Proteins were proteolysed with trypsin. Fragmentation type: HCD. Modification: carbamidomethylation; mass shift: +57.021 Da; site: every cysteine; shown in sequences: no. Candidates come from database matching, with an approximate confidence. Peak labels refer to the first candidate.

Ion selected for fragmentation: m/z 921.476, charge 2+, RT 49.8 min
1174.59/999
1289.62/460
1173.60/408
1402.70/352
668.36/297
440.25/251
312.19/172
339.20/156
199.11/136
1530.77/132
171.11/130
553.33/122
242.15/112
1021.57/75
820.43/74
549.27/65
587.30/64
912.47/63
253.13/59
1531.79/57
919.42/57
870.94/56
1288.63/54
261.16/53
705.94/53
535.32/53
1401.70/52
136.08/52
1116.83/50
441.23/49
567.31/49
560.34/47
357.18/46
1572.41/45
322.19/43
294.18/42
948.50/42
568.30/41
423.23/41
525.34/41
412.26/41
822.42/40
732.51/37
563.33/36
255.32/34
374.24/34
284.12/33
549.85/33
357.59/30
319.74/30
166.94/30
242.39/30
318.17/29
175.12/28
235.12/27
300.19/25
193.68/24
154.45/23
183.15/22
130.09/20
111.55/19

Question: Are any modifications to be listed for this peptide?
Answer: Yes, the peptide has deamidation on Q8.

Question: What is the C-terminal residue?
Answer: Arginine, i.e. R.

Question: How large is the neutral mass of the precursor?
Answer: Using (m/z − 1.00728) × 2, the mass is 1840.937 Da.

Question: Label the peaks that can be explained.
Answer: a2 (171.11), y1 (175.12), b2 (199.11), internal LQ (242.15), b3-H2O (294.18), b3 (312.19), y2 (322.19), internal PLQ (339.20), internal QLD (357.18), a4 (412.26), b4-NH3 (423.23), b4 (440.25), b5-H2O (535.32), b5 (553.33), y4 (563.33), internal PLQLD (567.31), b6 (668.36), y6 (820.43), y13²⁺ (822.42), y14²⁺ (870.94), precursor-H2O²⁺ (912.47), y7 (948.50), y9 (1174.59), y10 (1289.62), y11 (1402.70), y12 (1530.77)

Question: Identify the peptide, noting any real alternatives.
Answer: TPLQLDPQ(+0.98)QEQQLFR
Match confidence: 0.90
Next best: TPLQLDPQQ(+0.98)EQQLFR [0.10]

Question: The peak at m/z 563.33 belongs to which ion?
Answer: That peak, m/z 563.33, is y4: the last 4 residues (QLFR), charge 1+.

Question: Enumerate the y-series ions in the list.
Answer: y1, y2, y4, y6, y7, y9, y10, y11, y12, y13 and y14.

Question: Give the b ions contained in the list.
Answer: b2, b3, b4, b5 and b6.

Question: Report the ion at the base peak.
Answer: The peak at m/z 1174.59 is y9: the last 9 residues (PQQEQQLFR), charge 1+.